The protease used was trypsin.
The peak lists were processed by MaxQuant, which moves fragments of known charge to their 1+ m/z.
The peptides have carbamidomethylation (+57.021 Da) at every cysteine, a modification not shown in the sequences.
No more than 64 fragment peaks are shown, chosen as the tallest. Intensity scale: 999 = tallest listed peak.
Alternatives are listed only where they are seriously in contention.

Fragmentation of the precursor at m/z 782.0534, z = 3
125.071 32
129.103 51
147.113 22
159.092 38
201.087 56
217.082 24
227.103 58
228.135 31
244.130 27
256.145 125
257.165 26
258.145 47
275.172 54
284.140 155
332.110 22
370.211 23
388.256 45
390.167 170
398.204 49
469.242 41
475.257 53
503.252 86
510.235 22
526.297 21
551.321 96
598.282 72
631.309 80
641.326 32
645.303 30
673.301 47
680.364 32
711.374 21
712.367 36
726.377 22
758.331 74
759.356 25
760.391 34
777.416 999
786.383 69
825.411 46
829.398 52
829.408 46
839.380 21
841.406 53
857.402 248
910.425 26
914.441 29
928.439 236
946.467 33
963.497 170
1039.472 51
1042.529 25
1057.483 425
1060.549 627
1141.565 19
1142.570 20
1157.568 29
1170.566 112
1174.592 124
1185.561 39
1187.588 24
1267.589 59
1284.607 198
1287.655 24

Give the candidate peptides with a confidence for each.
1. TDDKPSGGVAELNPWPEYIQK - 99%

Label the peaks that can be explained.
147.113 is y_1 +K | 275.172 is y_2 +Q | 388.256 is y_3 +I | 551.321 is y_4 +Y | 680.364 is y_5 +E | 777.416 is y_6 +P | 963.497 is y_7 +W | 1060.549 is y_8 +P | 1174.592 is y_9 +N | 217.082 is b_2 +TD | 332.110 is b_3 +D | 758.331 is b_8 | 857.402 is b_9 +V | 928.439 is b_10 +A | 1057.483 is b_11 +E | 1170.566 is b_12 +L | 1284.607 is b_13 +N | 129.103 is y_1-H2O | 258.145 is y_2-NH3 | 760.391 is y_6-NH3 | 946.467 is y_7-NH3 | 1042.529 is y_8-H2O | 1157.568 is y_9-NH3 | 910.425 is b_10-H2O | 1039.472 is b_11-H2O | 1267.589 is b_13-NH3 | 829.408 is a_9 | 1142.570 is a_12 | 201.087 is internal AE | 227.103 is internal PE | 228.135 is internal LN | 244.130 is internal DK | 256.145 is internal PW-CO | 284.140 is internal PW | 370.211 is internal KPSG | 390.167 is internal PEY | 398.204 is internal PSGGV | 469.242 is internal PSGGVA | 503.252 is internal PEYI | 510.235 is internal PWPE | 631.309 is internal PEYIQ | 673.301 is internal PWPEY | 786.383 is internal PWPEYI | 159.092 is W immonium

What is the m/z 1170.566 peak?
What appears at m/z 1170.566 is b_12, namely the first 12 residues (TDDKPSGGVAEL), charge 1+.

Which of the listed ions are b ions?
b2, b3, b8, b9, b10, b11, b12 and b13.

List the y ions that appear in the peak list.
y1, y2, y3, y4, y5, y6, y7, y8 and y9.